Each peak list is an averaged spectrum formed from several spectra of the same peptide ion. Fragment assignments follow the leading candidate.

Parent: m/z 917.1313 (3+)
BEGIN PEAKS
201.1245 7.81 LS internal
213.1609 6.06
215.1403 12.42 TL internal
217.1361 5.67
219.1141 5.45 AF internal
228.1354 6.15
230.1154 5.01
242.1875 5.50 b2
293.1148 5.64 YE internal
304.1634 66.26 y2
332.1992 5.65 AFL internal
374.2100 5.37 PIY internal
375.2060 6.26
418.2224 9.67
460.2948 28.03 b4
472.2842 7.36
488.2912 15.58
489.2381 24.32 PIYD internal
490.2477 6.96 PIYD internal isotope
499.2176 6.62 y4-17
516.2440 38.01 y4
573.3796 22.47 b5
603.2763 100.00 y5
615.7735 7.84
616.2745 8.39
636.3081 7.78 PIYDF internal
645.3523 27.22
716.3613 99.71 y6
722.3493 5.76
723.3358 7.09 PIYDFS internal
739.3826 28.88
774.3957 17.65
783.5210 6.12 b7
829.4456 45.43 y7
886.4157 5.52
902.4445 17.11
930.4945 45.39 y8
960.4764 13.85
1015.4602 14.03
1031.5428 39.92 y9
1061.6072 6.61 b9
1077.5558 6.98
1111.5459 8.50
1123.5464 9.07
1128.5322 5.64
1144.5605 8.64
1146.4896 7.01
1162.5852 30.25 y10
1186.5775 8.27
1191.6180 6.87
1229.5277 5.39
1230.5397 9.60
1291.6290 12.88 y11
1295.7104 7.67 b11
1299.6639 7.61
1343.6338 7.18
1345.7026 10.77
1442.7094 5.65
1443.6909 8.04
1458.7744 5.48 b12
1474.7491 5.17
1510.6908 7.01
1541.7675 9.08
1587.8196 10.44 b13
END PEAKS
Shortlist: {"IKAFLPIYDFSYEMTTLLSPDER": 0.99}
Mods: none
Chemical formula: C128H193N27O38S
Calculated mass: 2748.3721 Da
Intensity explained: 66%
Source protein: Universal stress protein E (uspE, P0AAC0)

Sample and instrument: The sample was prepared from Escherichia coli. Which fragmentation method? HCD.